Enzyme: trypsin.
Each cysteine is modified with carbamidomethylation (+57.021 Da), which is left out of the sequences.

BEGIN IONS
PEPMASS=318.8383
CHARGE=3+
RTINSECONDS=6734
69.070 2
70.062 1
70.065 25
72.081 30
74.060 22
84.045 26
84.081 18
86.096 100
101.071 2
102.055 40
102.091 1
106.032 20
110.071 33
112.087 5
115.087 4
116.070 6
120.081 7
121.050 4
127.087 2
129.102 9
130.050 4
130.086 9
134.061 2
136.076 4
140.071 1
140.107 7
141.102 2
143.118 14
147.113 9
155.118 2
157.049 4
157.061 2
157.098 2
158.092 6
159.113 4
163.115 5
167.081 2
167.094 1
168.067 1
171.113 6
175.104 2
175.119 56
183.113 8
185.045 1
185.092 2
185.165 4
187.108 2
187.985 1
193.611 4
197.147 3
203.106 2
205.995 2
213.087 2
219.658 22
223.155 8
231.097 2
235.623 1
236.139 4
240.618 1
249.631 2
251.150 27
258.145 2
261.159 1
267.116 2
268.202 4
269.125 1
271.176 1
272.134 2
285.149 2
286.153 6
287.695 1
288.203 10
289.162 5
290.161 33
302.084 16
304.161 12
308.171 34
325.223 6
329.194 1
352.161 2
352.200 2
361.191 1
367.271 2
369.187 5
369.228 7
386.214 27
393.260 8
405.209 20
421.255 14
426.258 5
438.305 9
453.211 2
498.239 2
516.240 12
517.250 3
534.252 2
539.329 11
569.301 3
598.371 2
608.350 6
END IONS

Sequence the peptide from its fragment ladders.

The precursor at m/z 318.8383, charge 3+, has a neutral mass of 953.493 Da.

y ladder as read from the C-terminus, with water plus a proton (19.018) as the base:
y1 175.119: +156.101 = R
y2 304.161: +129.042 = E
y3 405.209: +101.048 = T
y4 534.252: +129.043 = E
Spacing between the final y ion and MH+: 420.25 = a gap (residues unknown)

b ions, from the N-terminus, starting at a proton (1.007):
b2 251.150: +250.143 = a gap, perhaps H + L/I
b3 308.171: +57.021 = G
b4 421.255: +113.084 = L/I

Combined: [gap 250.143]GLETER. These steps give only the mass of each gap. Read L as L or I.

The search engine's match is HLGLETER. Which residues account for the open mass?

- HL: calculated 250.143, observed 250.143
Calculated mass 953.493 Da; observed 953.493 Da.

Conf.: confident, 98%
Interpreted peaks:
Imm-T: 74.060
Imm-E-H2O: 84.045
Imm-L/I: 86.096
Imm-E: 102.055
Imm-H: 110.071
Imm-R-NH3: 112.087
internal LG-CO: 143.118
y1-NH3: 158.092
internal LG: 171.113
y1: 175.119
y3(2+): 203.106
internal ET-H2O: 213.087
a2: 223.155
internal ET: 231.097
b2: 251.150
y2-H2O: 286.153
b3-H2O: 290.161
y2: 304.161
b3: 308.171
a4: 393.260
y3: 405.209
b4: 421.255
y4-H2O: 516.240
y4: 534.252